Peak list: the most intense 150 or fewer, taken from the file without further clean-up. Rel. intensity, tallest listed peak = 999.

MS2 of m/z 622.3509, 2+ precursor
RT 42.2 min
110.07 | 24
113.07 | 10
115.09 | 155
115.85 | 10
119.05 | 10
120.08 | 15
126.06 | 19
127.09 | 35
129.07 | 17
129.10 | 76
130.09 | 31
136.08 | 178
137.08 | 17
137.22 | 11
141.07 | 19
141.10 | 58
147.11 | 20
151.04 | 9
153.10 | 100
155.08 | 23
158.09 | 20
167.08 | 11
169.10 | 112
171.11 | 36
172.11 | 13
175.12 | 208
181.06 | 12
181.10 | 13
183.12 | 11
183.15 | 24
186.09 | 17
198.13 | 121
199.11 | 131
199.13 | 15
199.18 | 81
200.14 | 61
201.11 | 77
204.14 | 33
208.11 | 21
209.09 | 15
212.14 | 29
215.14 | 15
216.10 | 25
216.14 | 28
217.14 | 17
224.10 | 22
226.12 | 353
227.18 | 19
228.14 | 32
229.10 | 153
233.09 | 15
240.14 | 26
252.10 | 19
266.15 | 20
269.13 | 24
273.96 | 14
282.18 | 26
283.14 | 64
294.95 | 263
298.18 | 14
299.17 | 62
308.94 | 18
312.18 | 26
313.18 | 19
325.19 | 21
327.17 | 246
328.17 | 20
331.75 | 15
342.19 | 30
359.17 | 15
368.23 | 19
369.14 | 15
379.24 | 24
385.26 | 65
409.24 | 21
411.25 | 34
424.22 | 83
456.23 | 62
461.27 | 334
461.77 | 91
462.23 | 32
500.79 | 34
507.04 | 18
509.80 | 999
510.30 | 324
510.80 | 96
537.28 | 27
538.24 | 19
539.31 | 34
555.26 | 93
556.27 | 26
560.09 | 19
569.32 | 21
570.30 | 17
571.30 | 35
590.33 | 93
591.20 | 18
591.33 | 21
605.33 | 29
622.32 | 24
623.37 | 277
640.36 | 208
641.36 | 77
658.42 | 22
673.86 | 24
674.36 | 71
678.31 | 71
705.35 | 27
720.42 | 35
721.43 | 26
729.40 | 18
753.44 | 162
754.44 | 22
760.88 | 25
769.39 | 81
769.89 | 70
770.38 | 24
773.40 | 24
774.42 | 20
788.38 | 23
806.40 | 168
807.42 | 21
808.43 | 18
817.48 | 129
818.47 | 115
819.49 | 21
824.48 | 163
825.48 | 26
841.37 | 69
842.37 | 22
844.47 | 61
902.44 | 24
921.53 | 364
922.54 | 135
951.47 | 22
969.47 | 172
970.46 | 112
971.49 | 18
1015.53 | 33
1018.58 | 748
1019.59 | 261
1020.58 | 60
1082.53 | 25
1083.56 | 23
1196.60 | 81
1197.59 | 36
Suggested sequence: PQPPAITQVHR [0.99]
PTMs: none
Molecular formula: C55H90N18O15
Monoisotopic mass: 1242.6833 Da
Precursor error: +3.2 ppm
Bonds covered: 9 of 10
Organism: Homo sapiens
Residues the ladder does not order: P1-Q2
Ions assigned:
- Imm-H, 110.07
- internal-PA-CO, 141.10
- y1-NH3, 158.09
- internal-PA, 169.10
- y1, 175.12
- a2, 198.13
- internal-QV-CO, 200.14
- b2-H2O, 208.11
- b2-NH3, 209.09
- internal-IT, 215.14
- b2, 226.12
- internal-QV, 228.14
- internal-PPA, 266.15
- internal-PAI, 282.18
- y2, 312.18
- internal-PPAI, 379.24
- y3, 411.25
- y8++, 461.27
- y8++ isotope, 461.77
- y9-H2O++, 500.79
- y9++, 509.80
- y9++ isotope, 510.30
- y9++ 2nd isotope, 510.80
- y4, 539.31
- y5, 640.36
- y5 isotope, 641.36
- y6, 753.44
- y6 isotope, 754.44
- y7, 824.48
- y7 isotope, 825.48
- y8, 921.53
- y8 isotope, 922.54
- y9, 1018.58
- y9 isotope, 1019.59

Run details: Organism: Homo sapiens. Peptide fragmentation: HCD.